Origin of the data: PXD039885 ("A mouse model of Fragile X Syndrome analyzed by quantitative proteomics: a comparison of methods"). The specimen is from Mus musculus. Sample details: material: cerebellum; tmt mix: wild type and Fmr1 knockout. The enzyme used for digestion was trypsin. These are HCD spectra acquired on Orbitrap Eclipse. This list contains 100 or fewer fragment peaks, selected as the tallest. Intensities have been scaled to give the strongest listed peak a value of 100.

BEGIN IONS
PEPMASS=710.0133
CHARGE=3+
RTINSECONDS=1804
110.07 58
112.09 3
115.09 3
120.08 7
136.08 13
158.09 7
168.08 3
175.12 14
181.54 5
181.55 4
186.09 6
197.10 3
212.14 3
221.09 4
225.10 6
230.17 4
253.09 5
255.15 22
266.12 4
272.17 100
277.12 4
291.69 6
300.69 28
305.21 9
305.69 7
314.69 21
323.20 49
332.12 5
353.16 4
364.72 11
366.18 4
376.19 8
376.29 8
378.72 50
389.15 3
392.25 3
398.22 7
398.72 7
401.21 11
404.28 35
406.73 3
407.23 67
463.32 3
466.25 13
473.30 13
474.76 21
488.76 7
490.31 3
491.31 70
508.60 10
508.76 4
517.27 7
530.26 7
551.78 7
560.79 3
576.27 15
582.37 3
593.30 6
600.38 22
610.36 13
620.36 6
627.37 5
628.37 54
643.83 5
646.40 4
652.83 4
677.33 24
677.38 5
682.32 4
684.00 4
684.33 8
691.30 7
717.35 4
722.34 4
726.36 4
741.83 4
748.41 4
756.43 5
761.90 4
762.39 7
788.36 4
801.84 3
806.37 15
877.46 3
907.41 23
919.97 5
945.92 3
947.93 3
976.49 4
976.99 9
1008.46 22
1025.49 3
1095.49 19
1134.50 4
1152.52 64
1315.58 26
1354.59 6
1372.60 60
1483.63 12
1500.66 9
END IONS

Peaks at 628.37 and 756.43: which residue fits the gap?
The gap amounts to 128.06; the matching residue is glutamine (Q) at residue mass 128.06.

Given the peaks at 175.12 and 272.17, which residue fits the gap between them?
Spacing 97.05 -> proline (P), residue mass 97.05.

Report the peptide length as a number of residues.
16 residues in total.

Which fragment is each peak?
H immonium at 110.07; R-NH3 immonium at 112.09; F immonium at 120.08; Y immonium at 136.08; y1-NH3 at 158.09; y1 at 175.12; internal QG at 186.09; internal SH-CO at 197.10; internal GY at 221.09; internal SH at 225.10; y2-NH3 at 255.15; internal HQ at 266.12; y2 at 272.17; internal EF at 277.12; cleaved tag at 305.21; b3-H2O^2 at 305.69; b3^2 at 314.69; internal SHQ at 353.16; a1 at 376.29; b4^2 at 378.72; b5-H2O^2 at 398.22; b5-NH3^2 at 398.72; y3 at 401.21; b1 at 404.28; b5^2 at 407.23; a2 at 463.32; b2-H2O at 473.30; b6^2 at 488.76; b2 at 491.31; b7-NH3^2 at 508.76; b7^2 at 517.27; y4 at 530.26; b8-H2O^2 at 551.78; b8^2 at 560.79; a3 at 600.38; b3-H2O at 610.36; b3 at 628.37; b10-H2O^2 at 652.83; y5 at 677.33; b11-H2O^2 at 717.35; b11^2 at 726.36; y13-H2O^2 at 741.83; b4 at 756.43; y6-H2O at 788.36; y6 at 806.37; y7 at 907.41; y8 at 1008.46; y9 at 1095.49; y10-H2O at 1134.50; y10 at 1152.52; y11 at 1315.58; y12-H2O at 1354.59; y12 at 1372.60; y13-NH3 at 1483.63; y13 at 1500.66

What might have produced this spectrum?
(+304.21)-VSHQGYGSTTEFEEPR [almost certain]